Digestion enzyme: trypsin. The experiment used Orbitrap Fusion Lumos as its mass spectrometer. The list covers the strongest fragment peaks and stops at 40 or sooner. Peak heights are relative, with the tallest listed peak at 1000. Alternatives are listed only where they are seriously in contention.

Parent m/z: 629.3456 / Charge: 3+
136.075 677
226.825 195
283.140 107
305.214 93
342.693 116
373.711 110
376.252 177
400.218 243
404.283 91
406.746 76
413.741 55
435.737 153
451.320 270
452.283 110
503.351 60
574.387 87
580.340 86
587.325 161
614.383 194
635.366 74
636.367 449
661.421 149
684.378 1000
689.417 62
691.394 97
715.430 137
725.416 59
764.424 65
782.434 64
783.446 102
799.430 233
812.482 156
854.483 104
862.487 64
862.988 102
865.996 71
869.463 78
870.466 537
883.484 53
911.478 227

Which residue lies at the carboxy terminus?
That is lysine (K).

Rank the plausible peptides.
(+304.21)-FQTTEYPTYK(+304.21)
Estimated confidence: 99%

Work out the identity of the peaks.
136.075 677 immonium Y
226.825 195 ?
283.140 107 ?
305.214 93 cleaved tag
342.693 116 ?
373.711 110 ?
376.252 177 ?
400.218 243 ?
404.283 91 ?
406.746 76 y4^2+
413.741 55 ?
435.737 153 ?
451.320 270 y1
452.283 110 b1
503.351 60 ?
574.387 87 ?
580.340 86 b2
587.325 161 ?
614.383 194 y2
635.366 74 ?
636.367 449 ?
661.421 149 ?
684.378 1000 ?
689.417 62 ?
691.394 97 ?
715.430 137 y3
725.416 59 ?
764.424 65 b4-H2O
782.434 64 b4
783.446 102 ?
799.430 233 ?
812.482 156 y4
854.483 104 ?
862.487 64 ?
862.988 102 ?
865.996 71 ?
869.463 78 ?
870.466 537 ?
883.484 53 a5
911.478 227 b5

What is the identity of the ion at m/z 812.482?
The peak at m/z 812.482 comes from y4, that is, the last 4 residues (PTYK), charge 1+.